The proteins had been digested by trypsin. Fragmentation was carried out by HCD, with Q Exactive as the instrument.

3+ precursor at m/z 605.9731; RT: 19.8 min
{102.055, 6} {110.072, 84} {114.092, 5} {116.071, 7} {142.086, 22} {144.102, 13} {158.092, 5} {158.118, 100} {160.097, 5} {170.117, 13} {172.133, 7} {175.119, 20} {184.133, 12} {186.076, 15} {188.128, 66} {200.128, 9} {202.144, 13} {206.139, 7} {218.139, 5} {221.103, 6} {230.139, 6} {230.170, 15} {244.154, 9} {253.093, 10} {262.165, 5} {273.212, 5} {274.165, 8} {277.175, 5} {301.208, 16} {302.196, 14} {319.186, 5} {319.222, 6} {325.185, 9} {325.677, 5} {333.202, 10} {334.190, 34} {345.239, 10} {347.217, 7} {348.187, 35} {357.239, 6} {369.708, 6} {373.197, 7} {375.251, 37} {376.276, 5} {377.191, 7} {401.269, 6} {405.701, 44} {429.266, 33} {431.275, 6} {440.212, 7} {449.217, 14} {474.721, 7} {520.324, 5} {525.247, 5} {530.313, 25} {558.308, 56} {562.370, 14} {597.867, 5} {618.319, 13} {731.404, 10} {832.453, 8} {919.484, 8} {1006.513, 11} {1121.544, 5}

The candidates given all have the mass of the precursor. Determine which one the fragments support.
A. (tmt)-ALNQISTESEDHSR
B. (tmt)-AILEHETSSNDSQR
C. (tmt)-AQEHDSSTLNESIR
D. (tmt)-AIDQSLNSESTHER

C ((tmt)-AQEHDSSTLNESIR).

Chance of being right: 99%
Fragment matches:
mz,ion
175.119,y(1)+
618.319,y(5)+
731.404,y(6)+
832.453,y(7)+
919.484,y(8)+
1006.513,y(9)+
1121.544,y(10)+
301.208,b(1)+
429.266,b(2)+
558.308,b(3)+
348.187,b(4)++
405.701,b(5)++
449.217,b(6)++
158.092,y(1)-NH3+
440.212,b(6)-H2O++
273.212,a(1)+
401.269,a(2)+
530.313,a(3)+
253.093,HD internal
102.055,imm(E)
110.072,imm(H)
230.170,cleaved tag